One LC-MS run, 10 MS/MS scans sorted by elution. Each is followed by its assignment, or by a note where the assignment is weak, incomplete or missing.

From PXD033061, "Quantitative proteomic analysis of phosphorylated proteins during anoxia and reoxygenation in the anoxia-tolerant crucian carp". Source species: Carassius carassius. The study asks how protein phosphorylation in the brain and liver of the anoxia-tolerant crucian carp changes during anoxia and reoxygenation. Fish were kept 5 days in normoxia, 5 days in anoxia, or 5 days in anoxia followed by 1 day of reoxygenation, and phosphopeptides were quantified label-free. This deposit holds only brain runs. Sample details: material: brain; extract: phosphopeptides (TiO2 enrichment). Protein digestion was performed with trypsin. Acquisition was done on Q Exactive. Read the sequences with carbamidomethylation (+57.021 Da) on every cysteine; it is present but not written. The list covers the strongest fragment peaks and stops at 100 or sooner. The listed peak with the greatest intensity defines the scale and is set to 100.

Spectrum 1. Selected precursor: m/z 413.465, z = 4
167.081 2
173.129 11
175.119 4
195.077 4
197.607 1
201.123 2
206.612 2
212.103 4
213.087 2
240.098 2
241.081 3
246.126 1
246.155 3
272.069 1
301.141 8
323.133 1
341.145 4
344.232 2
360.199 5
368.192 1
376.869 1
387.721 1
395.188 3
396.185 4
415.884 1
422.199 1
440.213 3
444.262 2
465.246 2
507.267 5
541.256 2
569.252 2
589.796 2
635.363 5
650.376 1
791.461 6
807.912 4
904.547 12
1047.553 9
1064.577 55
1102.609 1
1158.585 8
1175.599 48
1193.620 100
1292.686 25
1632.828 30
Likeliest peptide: QETVECLRKFNAR, probability 99%
Elemental formula: C69H115N23O22S; Matched intensity: 78%; Residues the ladder does not order: Q1-E2
Ion assignments: y1 175.119; y2 246.155; y3 360.199; y4 507.267; y5 635.363; y6 791.461; y7 904.547; y8 1064.577; y9 1193.620; y10 1292.686; y11+++ 465.246; y6-NH3++ 387.721; y7-NH3++ 444.262; y8-NH3 1047.553; y9-H2O 1175.599; b2-H2O 240.098; b2-NH3 241.081; b3-H2O 341.145; b4-H2O 440.213; b5-H2O 569.252; TV-CO internal 173.129; TV internal 201.123

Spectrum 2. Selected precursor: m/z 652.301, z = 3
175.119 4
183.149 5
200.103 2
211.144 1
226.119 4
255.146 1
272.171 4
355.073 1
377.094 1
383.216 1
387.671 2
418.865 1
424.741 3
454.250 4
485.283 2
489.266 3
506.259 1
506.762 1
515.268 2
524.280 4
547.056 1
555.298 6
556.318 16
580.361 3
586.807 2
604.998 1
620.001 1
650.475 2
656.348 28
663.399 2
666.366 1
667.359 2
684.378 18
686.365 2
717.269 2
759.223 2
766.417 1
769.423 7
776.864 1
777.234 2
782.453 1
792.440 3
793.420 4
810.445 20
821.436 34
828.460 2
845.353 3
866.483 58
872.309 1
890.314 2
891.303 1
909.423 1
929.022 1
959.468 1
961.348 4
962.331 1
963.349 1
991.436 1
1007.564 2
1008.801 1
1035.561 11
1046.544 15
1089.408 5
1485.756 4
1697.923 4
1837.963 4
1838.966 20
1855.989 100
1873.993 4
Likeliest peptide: KS(ph)SM(ox)CSLAQPLTTAAHR, probability 60%; KSS(ph)M(ox)CSLAQPLTTAAHR, probability 30%; KSSM(ox)CS(ph)LAQPLTTAAHR, probability 5%
Ion assignments for the leading candidate: y1 175.119; y3 383.216; y4 454.250; y5 555.298; y6 656.348; y7 769.423; y8 866.483; b6 777.234; b7 890.314; b8 961.348; b9 1089.408; y8-H2O++ 424.741; y9-NH3++ 489.266; y10-H2O++ 524.280; b6-H2O 759.223; b7-H2O 872.309; b9-H3PO4 991.436

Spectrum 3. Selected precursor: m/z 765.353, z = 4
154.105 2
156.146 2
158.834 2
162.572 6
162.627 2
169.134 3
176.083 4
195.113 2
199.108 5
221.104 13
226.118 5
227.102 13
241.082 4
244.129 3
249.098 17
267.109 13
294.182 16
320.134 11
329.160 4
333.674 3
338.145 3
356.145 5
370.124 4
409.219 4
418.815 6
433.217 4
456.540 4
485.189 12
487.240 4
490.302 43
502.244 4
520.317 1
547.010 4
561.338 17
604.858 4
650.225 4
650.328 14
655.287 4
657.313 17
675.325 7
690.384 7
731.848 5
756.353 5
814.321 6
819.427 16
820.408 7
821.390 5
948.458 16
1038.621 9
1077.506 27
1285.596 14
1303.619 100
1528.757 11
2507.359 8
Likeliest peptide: EHALSHISDES(ph)LDKIPEEEEEAPVFK, probability 40%; EHALSHIS(ph)DESLDKIPEEEEEAPVFK, probability 35%; EHALS(ph)HISDESLDKIPEEEEEAPVFK, probability 15%
Ion assignments for the leading candidate: y2 294.182; y4 490.302; y5 561.338; y6 690.384; y7 819.427; y8 948.458; y9 1077.506; y11 1303.619; b2 267.109; b3 338.145; b4++ 226.118; b6 675.325; y11-H2O 1285.596; y14-H2O++ 821.390; b2-H2O 249.098; b3-H2O 320.134; b4-H2O 433.217; b6-H2O 657.313; b6-H2O++ 329.160; PE-CO internal 199.108; PE internal 227.102; DK internal 244.129; PEE internal 356.145; HALS internal 409.219; PEEE internal 485.189

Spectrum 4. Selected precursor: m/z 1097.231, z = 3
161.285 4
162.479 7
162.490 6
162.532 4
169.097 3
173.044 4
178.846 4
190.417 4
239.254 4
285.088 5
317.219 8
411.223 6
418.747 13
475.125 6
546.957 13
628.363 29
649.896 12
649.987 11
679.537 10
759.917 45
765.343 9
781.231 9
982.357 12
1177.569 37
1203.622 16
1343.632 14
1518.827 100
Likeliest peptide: NSIVTS(ph)PKGNVPSPALEPQTTVIHNPVDGIK, probability 35%; NS(ph)IVTSPKGNVPSPALEPQTTVIHNPVDGIK, probability 15%; NSIVT(ph)SPKGNVPSPALEPQTTVIHNPVDGIK, probability 10%; anything else, probability 40%
Ion assignments for the leading candidate: y3 317.219; y6 628.363; y14 1518.827; y14++ 759.917; b11 1177.569; b13-H2O 1343.632; PA internal 169.097; PALE internal 411.223

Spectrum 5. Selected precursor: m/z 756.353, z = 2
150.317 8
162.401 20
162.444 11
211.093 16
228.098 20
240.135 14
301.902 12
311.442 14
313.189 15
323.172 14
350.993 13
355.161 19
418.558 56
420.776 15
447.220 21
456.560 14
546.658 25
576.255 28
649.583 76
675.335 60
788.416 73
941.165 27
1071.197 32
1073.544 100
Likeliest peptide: S(ph)ASLGDLLVENADK, probability 55%; SAS(ph)LGDLLVENADK, probability 35%
Ion assignments for the leading candidate: y4 447.220; y5 576.255; y6 675.335; y7 788.416; y10 1073.544; b3-H3PO4 228.098

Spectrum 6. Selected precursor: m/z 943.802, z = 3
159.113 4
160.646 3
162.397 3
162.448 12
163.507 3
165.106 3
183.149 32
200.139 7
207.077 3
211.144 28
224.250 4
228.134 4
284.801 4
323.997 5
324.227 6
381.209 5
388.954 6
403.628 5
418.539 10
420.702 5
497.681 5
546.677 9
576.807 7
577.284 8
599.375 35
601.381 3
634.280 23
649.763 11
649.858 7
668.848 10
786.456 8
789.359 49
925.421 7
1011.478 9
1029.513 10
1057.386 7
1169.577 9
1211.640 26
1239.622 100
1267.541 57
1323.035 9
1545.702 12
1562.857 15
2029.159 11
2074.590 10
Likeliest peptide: LSQDNRVESPIPILPLST(ph)PDAETEK, probability 60%; LSQDNRVESPIPILPLS(ph)TPDAETEK, probability 30%
Ion assignments for the leading candidate: y5 577.284; y7 789.359; y11 1267.541; y11++ 634.280; b9 1029.513; b11 1239.622; b12++ 668.848; b14 1562.857; y11-H3PO4 1169.577; b8-NH3 925.421; b9-H2O 1011.478; a11 1211.640; PI-CO internal 183.149; PI internal 211.144; IPI internal 324.227

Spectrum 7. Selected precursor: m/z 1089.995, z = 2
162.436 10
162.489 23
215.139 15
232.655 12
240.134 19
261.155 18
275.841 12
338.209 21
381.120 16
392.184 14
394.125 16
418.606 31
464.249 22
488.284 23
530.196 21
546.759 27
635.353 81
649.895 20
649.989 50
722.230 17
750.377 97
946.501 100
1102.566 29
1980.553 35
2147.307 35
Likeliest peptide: EILGSVCGYSS(ph)PVDFNINK, probability 70%; EILGSVCGYS(ph)SPVDFNINK, probability 15%
Ion assignments for the leading candidate: y2 261.155; y4 488.284; y5 635.353; y6 750.377; y8 946.501; b3-H2O 338.209; a2 215.139

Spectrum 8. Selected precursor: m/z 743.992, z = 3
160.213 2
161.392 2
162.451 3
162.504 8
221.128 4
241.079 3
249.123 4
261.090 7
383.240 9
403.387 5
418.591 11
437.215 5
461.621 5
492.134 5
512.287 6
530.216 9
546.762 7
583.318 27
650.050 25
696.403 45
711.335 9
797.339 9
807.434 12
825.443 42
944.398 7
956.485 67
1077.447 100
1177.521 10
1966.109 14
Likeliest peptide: (ac)-S(ph)EKDTETFDVMELAEHVK, probability 50%; (ac)-SEKDTET(ph)FDVMELAEHVK, probability 25%; (ac)-SEKDT(ph)ETFDVMELAEHVK, probability 15%
Ion assignments for the leading candidate: y3 383.240; y4 512.287; y5 583.318; y6 696.403; y7 825.443; y8 956.485; y7-H2O 807.434; b2-H3PO4 241.079; b9-H3PO4 1077.447; precursor-H3PO4+++ 711.335; TF-CO internal 221.128; TF internal 249.123; ME internal 261.090; AEHV internal 437.215

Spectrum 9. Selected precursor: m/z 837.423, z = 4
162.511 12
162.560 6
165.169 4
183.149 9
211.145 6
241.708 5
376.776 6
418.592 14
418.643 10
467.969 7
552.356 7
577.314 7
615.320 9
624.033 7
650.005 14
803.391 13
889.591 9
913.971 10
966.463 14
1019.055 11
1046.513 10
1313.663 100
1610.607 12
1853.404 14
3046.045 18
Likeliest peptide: TLPS(ph)PPPDETPVPIVTQAIPHIYTSPGASQR, probability 35%; TLPSPPPDET(ph)PVPIVTQAIPHIYTSPGASQR, probability 15%; anything else, probability 50%
Ion assignments for the leading candidate: y6 615.320; y8 803.391; y9 966.463; y12 1313.663; LP-CO internal 183.149; LP internal 211.145

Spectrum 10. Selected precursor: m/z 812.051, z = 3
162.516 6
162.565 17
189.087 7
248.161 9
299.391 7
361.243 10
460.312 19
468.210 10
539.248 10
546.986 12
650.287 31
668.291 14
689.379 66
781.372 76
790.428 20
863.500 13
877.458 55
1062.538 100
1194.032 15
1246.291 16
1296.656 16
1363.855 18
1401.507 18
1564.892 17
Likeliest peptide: STS(ph)DLAELLQSFGGASTGGDVLTK, probability 75%; S(ph)TSDLAELLQSFGGASTGGDVLTK, probability 5%; STSDLAELLQS(ph)FGGASTGGDVLTK, probability 5%; anything else, probability 15%
Ion assignments for the leading candidate: y2 248.161; y3 361.243; y4 460.312; y7 689.379; y8 790.428; y9 877.458; y12 1062.538; y14 1296.656; b2 189.087